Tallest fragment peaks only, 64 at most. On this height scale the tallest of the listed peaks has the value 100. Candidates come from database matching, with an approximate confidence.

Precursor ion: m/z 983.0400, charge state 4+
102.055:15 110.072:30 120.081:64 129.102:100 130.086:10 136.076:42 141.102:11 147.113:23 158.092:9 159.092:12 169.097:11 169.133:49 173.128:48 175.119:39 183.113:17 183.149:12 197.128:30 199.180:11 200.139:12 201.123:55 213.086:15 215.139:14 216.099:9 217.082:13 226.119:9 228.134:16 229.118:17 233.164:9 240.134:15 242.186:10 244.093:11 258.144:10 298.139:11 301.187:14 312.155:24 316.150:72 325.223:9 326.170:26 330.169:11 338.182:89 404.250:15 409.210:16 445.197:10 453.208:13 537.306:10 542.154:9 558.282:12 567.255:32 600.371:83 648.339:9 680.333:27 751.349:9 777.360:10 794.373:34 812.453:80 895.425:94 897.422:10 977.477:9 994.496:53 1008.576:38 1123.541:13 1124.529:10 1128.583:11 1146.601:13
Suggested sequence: ISELDAFLKEPALNEANLSNLKAPLDIPVPDPVKEK with an M+1 precursor
Est. probability: 0.85
Mods: none | Theoretical neutral mass: 3927.1245 Da | Intensity explained: 43% | Protein: Proteasome activator complex subunit 1 (PSME1, Q06323) | Species: Homo sapiens | Measured neutral mass: 3928.131 Da (M+1 peak)
Annotated peaks: 129.10 = y1-H2O, 600.37 = y5, 812.45 = y7, 120.08 = imm F, 201.12 = b2, 173.13 = a2, 1008.58 = y9, 326.17 = PLD internal, 312.16 = b3-H2O, 147.11 = y1, 183.11 = b2-H2O, 409.21 = PVPD internal, 102.06 = imm E, 404.25 = y3, 1146.60 = b10, 558.28 = b5, 330.17 = b3, 298.14 = EPA internal, 1128.58 = b10-H2O, 258.14 = y2-H2O, 130.09 = y1-NH3, 537.31 = PDPVK internal, 325.22 = PVK internal

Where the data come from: Sample species: Homo sapiens. Experimental condition: strain: HUVEC (primary human umbilical vein endothelial cells); material: endothelial cells; treatment: interleukin 1-beta; extract: cytoplasmic fraction; method: Q Exactive, data-dependent acquisition, label-free. Digestion protease: trypsin. Fragmentation | HCD.